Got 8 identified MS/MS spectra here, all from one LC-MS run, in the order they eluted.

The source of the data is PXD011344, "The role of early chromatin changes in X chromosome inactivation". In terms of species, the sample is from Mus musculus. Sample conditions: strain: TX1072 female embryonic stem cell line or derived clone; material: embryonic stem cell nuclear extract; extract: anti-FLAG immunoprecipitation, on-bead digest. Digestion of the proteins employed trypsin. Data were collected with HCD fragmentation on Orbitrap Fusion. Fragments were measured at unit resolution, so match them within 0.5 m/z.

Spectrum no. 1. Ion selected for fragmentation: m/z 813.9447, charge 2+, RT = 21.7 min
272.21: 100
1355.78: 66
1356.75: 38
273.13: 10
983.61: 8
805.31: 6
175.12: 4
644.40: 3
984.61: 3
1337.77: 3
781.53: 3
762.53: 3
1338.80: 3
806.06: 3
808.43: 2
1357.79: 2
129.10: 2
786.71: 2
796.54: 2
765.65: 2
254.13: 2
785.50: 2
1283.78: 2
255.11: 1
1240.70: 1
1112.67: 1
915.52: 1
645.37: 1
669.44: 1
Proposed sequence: AARELLTLDEKDPR [fairly confident]
Chemical formula: C69H119N21O24 | Theoretical neutral mass: 1625.8737 Da | Error: +0.7 ppm | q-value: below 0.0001 | Taxon: Mus musculus | Precursor neutral mass: 1625.875 Da
Assignments: [(175.12, "y1"), (272.21, "y2"), (644.40, "y5"), (645.37, "y5 13C"), (983.61, "b9"), (984.61, "b9 13C"), (1112.67, "b10"), (1240.70, "b11"), (1337.77, "b12-H2O"), (1355.78, "b12"), (1356.75, "b12 13C")]

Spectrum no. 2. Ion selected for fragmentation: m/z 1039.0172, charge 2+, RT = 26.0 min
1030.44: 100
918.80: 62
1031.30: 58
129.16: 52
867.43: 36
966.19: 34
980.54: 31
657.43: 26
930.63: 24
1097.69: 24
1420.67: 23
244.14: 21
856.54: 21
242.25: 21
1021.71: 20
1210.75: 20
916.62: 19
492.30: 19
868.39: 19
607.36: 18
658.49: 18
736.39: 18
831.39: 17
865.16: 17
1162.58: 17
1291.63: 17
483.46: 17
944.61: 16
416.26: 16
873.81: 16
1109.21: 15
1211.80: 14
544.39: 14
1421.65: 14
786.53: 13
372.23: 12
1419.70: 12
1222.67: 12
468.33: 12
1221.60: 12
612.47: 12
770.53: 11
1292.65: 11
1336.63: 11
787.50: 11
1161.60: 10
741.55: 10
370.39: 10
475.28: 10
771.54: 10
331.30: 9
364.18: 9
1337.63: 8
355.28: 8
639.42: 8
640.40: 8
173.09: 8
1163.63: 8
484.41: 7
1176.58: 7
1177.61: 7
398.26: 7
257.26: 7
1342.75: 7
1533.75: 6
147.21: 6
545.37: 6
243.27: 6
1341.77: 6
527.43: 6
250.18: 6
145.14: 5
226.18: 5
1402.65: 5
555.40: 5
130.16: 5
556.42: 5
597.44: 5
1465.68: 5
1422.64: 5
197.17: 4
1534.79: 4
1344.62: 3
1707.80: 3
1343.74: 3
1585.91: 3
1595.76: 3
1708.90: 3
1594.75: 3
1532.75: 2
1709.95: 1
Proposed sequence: LKKLEEDQIIMEDQNCK [confident]
Chemical formula: C87H149N23O31S2 | Theoretical neutral mass: 2076.0231 Da | Error: -1.6 ppm | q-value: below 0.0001 | Taxon: Mus musculus | Precursor neutral mass: 2076.020 Da
Assignments: [(129.16, "y1-H2O"), (147.21, "y1"), (242.25, "b2"), (250.18, "y2"), (364.18, "y3"), (370.39, "b3"), (475.28, "y4-NH3"), (483.46, "b4"), (484.41, "b4 13C"), (492.30, "y4"), (607.36, "y5"), (612.47, "b5"), (736.39, "y6"), (741.55, "b6"), (856.54, "b7"), (867.43, "y7"), (868.39, "y7 13C"), (918.80, "y15++"), (966.19, "b16++"), (980.54, "y8"), (1030.44, "parent-H2O++"), (1097.69, "b9"), (1210.75, "b10"), (1211.80, "b10 13C"), (1221.60, "y10"), (1336.63, "y11"), (1337.63, "y11 13C"), (1341.77, "b11"), (1465.68, "y12"), (1585.91, "b13"), (1594.75, "y13"), (1595.76, "y13 13C"), (1707.80, "y14"), (1708.90, "y14 13C")]

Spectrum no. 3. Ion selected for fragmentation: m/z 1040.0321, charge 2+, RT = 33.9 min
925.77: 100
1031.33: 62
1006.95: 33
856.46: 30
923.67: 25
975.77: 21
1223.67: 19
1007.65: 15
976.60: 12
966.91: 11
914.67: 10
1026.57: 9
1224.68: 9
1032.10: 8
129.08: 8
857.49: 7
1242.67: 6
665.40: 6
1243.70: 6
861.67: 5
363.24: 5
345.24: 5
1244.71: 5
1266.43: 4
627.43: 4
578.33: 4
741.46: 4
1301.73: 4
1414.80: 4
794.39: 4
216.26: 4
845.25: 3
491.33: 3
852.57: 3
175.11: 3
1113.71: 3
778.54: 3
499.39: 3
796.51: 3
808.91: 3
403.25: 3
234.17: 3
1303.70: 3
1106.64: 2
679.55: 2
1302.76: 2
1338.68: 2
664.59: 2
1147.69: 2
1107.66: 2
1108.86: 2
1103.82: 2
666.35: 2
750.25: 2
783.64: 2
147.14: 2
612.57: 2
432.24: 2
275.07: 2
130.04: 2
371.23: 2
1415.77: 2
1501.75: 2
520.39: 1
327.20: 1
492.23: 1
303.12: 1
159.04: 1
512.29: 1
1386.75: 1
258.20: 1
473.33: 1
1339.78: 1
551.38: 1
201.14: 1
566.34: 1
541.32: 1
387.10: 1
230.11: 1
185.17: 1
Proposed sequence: NDLRIEDGISSTLSSKESK [confident]
Chemical formula: C85H147N25O35 | Theoretical neutral mass: 2078.0491 Da | Error: +0.2 ppm | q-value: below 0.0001 | Taxon: Mus musculus | Precursor neutral mass: 2078.050 Da
Assignments: [(129.08, "y1-H2O"), (147.14, "y1"), (216.26, "y2-H2O"), (230.11, "b2"), (234.17, "y2"), (345.24, "y3-H2O"), (363.24, "y3"), (491.33, "y4"), (492.23, "y4 13C"), (499.39, "b4"), (578.33, "y5"), (665.40, "y6"), (666.35, "y6 13C"), (741.46, "b6"), (778.54, "y7"), (856.46, "b7"), (857.49, "b7 13C"), (914.67, "b17-H2O++"), (923.67, "b17++"), (925.77, "y17++"), (966.91, "b18++"), (1026.57, "b9"), (1031.33, "parent-H2O++"), (1113.71, "b10"), (1223.67, "y12"), (1224.68, "y12 13C"), (1301.73, "b12"), (1302.76, "b12 13C"), (1338.68, "y13"), (1339.78, "y13 13C"), (1414.80, "b13"), (1415.77, "b13 13C"), (1501.75, "b14")]

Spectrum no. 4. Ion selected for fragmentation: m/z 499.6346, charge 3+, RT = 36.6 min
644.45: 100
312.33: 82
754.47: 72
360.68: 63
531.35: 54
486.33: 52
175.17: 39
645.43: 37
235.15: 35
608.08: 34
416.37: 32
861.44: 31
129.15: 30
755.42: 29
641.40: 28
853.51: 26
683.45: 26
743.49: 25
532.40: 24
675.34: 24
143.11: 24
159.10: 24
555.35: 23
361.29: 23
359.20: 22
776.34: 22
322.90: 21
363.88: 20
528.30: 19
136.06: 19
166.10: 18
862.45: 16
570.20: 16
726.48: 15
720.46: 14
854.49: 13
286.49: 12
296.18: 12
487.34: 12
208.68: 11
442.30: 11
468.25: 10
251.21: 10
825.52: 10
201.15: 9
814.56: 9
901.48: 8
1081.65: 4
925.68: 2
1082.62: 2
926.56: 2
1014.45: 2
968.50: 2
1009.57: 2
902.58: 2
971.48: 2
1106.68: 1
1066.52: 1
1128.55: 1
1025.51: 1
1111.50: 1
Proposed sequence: LGRLDQAVLDLKR [confident]
Chemical formula: C65H117N21O19 | Theoretical neutral mass: 1495.8835 Da | Error: -1.0 ppm | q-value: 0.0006 | Taxon: Mus musculus | Precursor neutral mass: 1495.882 Da
Assignments: [(175.17, "y1"), (208.68, "y3++"), (322.90, "y5++"), (416.37, "y3"), (531.35, "y4"), (532.40, "y4 13C"), (555.35, "b5"), (644.45, "y5"), (645.43, "y5 13C"), (683.45, "b6"), (726.48, "y6-NH3 or a7"), (743.49, "y6"), (754.47, "b7"), (755.42, "b7 13C"), (814.56, "y7"), (853.51, "b8"), (854.49, "b8 13C"), (925.68, "y8-NH3"), (1081.65, "b10"), (1082.62, "b10 13C")]

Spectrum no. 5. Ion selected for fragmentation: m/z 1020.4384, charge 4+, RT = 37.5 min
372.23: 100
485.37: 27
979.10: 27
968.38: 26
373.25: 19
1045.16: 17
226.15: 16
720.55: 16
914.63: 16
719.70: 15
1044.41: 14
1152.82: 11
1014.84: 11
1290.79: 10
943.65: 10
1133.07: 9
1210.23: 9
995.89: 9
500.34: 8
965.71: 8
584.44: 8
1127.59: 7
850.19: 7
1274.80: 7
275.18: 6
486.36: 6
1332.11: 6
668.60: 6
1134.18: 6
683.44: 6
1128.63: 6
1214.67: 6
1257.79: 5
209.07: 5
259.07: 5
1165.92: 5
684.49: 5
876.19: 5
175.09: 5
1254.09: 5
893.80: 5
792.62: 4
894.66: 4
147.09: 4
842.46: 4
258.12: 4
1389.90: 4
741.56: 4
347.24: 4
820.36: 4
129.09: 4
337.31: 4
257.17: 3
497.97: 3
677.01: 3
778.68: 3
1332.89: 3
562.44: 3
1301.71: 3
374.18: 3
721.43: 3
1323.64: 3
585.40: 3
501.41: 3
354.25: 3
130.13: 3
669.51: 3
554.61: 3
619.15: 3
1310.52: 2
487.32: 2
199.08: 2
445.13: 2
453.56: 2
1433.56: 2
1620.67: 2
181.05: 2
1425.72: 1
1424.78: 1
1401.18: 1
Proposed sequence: KM(ox)APPPKEVEEDSEDEEMSEDEDDSSGEEEVVIPQK [confident]
Chemical formula: C166H260N40O75S2 | Theoretical neutral mass: 4077.7202 Da | Error: +1.1 ppm | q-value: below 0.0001 | Taxon: Mus musculus | Precursor neutral mass: 4077.724 Da
Assignments: [(129.09, "y1-H2O"), (147.09, "y1"), (257.17, "y2-H2O"), (259.07, "b2-NH3"), (275.18, "y2"), (347.24, "b3"), (354.25, "y3-H2O"), (372.23, "y3"), (373.25, "y3 13C"), (485.37, "y4"), (486.36, "y4 13C"), (497.97, "b9++"), (562.44, "b10++"), (584.44, "y5"), (585.40, "y5 13C"), (683.44, "y6"), (914.63, "b16++"), (979.10, "b17++"), (1044.41, "b18++"), (1127.59, "y10"), (1128.63, "y10 13C"), (1133.07, "b30+++"), (1152.82, "b20++"), (1210.23, "b21++"), (1214.67, "y11"), (1301.71, "y12"), (1332.11, "b23++")]

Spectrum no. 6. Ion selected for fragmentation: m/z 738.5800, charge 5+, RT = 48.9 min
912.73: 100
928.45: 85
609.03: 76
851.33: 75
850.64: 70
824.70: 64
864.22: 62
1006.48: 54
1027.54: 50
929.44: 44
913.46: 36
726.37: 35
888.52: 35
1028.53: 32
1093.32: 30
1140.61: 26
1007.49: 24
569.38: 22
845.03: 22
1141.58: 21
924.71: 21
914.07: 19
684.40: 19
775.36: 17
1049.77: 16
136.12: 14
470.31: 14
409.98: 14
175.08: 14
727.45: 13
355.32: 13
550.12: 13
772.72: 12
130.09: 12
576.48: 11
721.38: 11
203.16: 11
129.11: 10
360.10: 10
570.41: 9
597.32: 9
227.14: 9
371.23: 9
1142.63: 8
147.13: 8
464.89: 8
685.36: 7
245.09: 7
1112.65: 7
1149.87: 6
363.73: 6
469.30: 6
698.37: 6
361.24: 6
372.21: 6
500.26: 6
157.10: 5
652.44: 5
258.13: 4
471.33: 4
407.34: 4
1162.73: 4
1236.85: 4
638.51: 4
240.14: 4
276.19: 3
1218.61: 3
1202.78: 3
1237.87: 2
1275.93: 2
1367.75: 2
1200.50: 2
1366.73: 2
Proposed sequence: RVDVVDEDVLPEKNQEPPALARPDPGLSSSTTEK [confident]
Chemical formula: C157H258N44O58 | Theoretical neutral mass: 3687.8592 Da | Error: +1.2 ppm | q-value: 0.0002 | Taxon: Mus musculus | Precursor neutral mass: 3687.864 Da
Assignments: [(129.11, "a1 or y1-H2O"), (130.09, "y1-NH3"), (147.13, "y1"), (258.13, "y2-H2O"), (276.19, "y2"), (371.23, "b3"), (407.34, "b7++"), (464.89, "b8++"), (470.31, "b4"), (471.33, "b4 13C"), (569.38, "b5"), (570.41, "b5 13C"), (576.48, "y17+++"), (609.03, "y18+++"), (652.44, "y6"), (684.40, "b6"), (685.36, "b6 13C"), (721.38, "y7-H2O"), (772.72, "b21+++"), (775.36, "y22+++"), (824.70, "b22+++"), (850.64, "y24+++"), (864.22, "y17++"), (888.52, "y25+++"), (912.73, "y18++"), (928.45, "b8"), (929.44, "b8 13C"), (1006.48, "y10"), (1007.49, "y10 13C"), (1027.54, "b9"), (1028.53, "b9 13C"), (1112.65, "a10"), (1140.61, "b10"), (1141.58, "b10 13C"), (1218.61, "y12"), (1366.73, "b12")]

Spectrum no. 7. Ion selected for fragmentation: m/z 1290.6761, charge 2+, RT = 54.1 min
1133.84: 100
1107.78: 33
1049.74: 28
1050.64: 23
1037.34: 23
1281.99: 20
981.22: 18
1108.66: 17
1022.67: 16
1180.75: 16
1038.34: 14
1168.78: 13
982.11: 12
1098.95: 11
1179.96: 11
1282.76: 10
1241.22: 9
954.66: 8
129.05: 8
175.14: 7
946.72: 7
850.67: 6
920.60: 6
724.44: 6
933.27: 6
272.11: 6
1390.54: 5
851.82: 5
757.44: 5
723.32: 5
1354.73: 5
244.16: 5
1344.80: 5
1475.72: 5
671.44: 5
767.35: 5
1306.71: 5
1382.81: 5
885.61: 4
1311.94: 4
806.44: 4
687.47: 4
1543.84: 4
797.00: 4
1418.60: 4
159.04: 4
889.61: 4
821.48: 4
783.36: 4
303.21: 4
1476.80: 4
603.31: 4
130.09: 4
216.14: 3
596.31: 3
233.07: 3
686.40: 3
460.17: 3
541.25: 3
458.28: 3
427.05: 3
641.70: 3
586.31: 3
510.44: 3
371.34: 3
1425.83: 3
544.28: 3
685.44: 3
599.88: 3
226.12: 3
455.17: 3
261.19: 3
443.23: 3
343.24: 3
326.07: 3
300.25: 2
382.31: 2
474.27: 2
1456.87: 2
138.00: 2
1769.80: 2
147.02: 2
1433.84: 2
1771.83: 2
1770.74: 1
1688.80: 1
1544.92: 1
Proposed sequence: KADGPRPSLDYVELSPLAPSSPQR [fairly confident]
Chemical formula: C113H182N32O37 | Theoretical neutral mass: 2579.3344 Da | Error: +1.3 ppm | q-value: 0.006 | Taxon: Mus musculus | Precursor neutral mass: 2579.338 Da
Assignments: [(175.14, "y1"), (303.21, "y2"), (382.31, "y3-H2O"), (671.44, "y6"), (724.44, "y7-H2O"), (1022.67, "y10-NH3"), (1037.34, "b10"), (1038.34, "b10 13C"), (1133.84, "y21++"), (1543.84, "y14"), (1544.92, "y14 13C")]

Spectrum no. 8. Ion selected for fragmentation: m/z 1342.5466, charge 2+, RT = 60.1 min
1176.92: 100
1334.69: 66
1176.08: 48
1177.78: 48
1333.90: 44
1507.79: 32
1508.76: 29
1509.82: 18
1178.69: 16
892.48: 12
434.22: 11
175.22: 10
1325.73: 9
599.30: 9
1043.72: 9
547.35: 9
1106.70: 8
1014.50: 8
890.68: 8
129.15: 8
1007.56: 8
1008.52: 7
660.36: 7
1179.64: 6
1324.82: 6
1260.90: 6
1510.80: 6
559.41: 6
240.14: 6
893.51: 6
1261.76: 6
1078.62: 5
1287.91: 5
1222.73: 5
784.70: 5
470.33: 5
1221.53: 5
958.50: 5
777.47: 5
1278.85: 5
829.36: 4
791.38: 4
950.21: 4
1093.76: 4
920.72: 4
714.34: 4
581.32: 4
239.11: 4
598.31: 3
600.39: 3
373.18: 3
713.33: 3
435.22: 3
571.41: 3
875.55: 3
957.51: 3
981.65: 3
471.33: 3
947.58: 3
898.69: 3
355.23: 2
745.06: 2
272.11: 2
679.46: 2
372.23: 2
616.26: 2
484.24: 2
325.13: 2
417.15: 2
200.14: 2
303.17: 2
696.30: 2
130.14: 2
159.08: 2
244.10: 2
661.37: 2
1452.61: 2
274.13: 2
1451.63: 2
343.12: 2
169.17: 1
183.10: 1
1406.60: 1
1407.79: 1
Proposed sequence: QKDEDDDEEEDDDVDTMLIMQR [confident]
Chemical formula: C105H166N28O50S2 | Theoretical neutral mass: 2683.0749 Da | Error: +1.4 ppm | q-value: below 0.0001 | Taxon: Mus musculus | Precursor neutral mass: 2683.079 Da
Assignments: [(175.22, "y1"), (239.11, "b2-H2O"), (240.14, "b2-NH3"), (303.17, "y2"), (355.23, "b3-NH3"), (372.23, "b3"), (417.15, "y3-NH3"), (434.22, "y3"), (435.22, "y3 13C"), (484.24, "b4-NH3"), (547.35, "y4"), (598.31, "b5-H2O"), (599.30, "b5-NH3"), (600.39, "b5-NH3 13C"), (616.26, "b5"), (660.36, "y5"), (661.37, "y5 13C"), (713.33, "b6-H2O"), (714.34, "b6-NH3"), (791.38, "y6"), (829.36, "b7-NH3"), (875.55, "y7-NH3"), (892.48, "y7"), (893.51, "y7 13C"), (957.51, "b8-H2O"), (958.50, "b8-NH3"), (1007.56, "y8"), (1106.70, "y9"), (1221.53, "y10"), (1333.90, "parent-H2O++")]